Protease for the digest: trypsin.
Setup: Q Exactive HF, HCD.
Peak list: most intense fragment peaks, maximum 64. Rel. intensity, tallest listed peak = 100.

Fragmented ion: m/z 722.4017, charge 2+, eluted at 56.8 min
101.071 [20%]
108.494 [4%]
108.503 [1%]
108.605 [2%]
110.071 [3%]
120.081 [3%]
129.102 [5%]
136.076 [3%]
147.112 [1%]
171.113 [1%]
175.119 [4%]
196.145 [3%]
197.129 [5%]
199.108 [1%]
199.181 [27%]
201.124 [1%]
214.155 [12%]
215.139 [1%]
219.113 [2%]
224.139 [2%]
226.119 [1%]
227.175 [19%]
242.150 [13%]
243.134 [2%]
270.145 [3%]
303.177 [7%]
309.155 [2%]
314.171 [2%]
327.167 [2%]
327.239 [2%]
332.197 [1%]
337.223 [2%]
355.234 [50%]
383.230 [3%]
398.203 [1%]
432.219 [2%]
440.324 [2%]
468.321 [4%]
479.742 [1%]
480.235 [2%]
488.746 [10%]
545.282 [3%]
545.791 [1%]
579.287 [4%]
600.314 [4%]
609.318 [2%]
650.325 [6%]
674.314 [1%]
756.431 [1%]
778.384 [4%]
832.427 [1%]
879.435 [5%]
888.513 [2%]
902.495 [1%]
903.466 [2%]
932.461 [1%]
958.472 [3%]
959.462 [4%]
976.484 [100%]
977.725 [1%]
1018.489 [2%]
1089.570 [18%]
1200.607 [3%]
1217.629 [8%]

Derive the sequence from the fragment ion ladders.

The uncharged mass of the precursor at m/z 722.4017 (2+) is 1442.789 Da.

With water plus a proton (19.018) as the starting point, the y ladder from the C-terminus reads:
y1 175.119: +156.101 = R
y2 303.177: +128.058 = Q
y3 432.219: +129.042 = E
y4 579.287: +147.068 = F
y5 650.325: +71.038 = A
y6 778.384: +128.059 = Q
y7 879.435: +101.051 = T
y8 976.484: +97.049 = P
y9 1089.570: +113.086 = L/I
y10 1217.629: +128.059 = Q
Remainder from the last y ion to MH+: 226.17 = possibly L/I + L/I

b ladder as read from the N-terminus, with a proton (1.007) as the base:
b2 227.175: +226.168 = possibly L/I + L/I
b3 355.234: +128.059 = Q
b4 468.321: +113.087 = L/I

Reading, N- to C-terminus: [gap 226.168]QLPTQAFEQR (unresolved stretches are given as masses). Leu and Ile weigh the same, so both are written L.

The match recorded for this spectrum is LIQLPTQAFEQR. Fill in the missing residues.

The gap of 226.168 is LI, calculated 226.168.
Calculated mass 1442.788 Da; observed 1442.789 Da.

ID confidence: 0.99
Annotated peaks: immonium Q 101.071, immonium F 120.081, int(PT-CO) 171.113, y1 175.119, int(PT) 199.108, a2 199.181, int(IQ-CO) 214.155, int(AF) 219.113, b2 227.175, int(IQ) 242.150, y2 303.177, int(PTQ-H2O) 309.155, int(PTQ) 327.167, a3 327.239, b3-H2O 337.223, b3 355.234, int(PTQA) 398.203, y3 432.219, a4 440.324, b4 468.321, y8-H2O++ 479.742, y8-NH3++ 480.235, y8++ 488.746, y4 579.287, y10-H2O++ 600.314, y10++ 609.318, y5 650.325, int(PTQAFE) 674.314, y6 778.384, y7 879.435, y8-H2O 958.472, y8-NH3 959.462, y8 976.484, y9 1089.570, y10-NH3 1200.607, y10 1217.629